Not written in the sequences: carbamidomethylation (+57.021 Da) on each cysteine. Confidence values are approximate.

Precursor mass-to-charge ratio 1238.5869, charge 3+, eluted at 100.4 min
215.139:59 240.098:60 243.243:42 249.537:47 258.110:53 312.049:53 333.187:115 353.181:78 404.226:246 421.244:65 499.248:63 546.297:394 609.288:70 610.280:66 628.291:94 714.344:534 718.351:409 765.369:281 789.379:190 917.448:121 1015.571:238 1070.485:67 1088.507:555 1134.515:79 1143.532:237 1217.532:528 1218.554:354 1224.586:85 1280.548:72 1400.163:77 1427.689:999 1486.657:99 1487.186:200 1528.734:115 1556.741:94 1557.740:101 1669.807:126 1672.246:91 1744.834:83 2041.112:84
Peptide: EIQQELSSGRNEGQLN[Deamidated]GETNTPIEGNQAGDAAASAR (0.75); or EIQQELSSGRNEGQLNGETN[Deamidated]TPIEGNQAGDAAASAR (0.15); or EIQQELSSGRNEGQLNGETNTPIEGNQAGDAAASAR isolated at M+1 (0.10)
Taxon: Homo sapiens
Precursor neutral mass: 3712.739 Da
Fragment matches (top candidate):
ion	m/z
a2	215.139
int(QE-H2O)	240.098
int(QE)	258.110
y3	333.187
b3-H2O	353.181
y4	404.226
b4	499.248
y6	546.297
y13++	609.288
b5-H2O	610.280
b5	628.291
y15++	714.344
y8	718.351
y9	789.379
y10	917.448
y12-H2O	1070.485
y12	1088.507
y23-H2O++	1134.515
y23++	1143.532
y13	1217.532
b11-H2O	1224.586
y28++	1400.163
y15	1427.689
y30++	1487.186
y16	1528.734
b14	1556.741
b14 isotope	1557.740
b15	1669.807
y33++	1672.246

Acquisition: Derived from Homo sapiens. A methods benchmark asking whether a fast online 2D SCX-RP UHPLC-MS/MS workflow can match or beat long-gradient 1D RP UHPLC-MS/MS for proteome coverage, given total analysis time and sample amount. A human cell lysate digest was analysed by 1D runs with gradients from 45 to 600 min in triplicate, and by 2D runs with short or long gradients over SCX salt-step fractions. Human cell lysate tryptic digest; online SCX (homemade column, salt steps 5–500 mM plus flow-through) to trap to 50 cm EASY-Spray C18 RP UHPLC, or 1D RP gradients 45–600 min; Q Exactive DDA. Sample details: material: cell lysate tryptic digest; method: 1D RP UHPLC-MS/MS, 360 min gradient. Digestion of the proteins employed trypsin. Acquired with HCD fragmentation.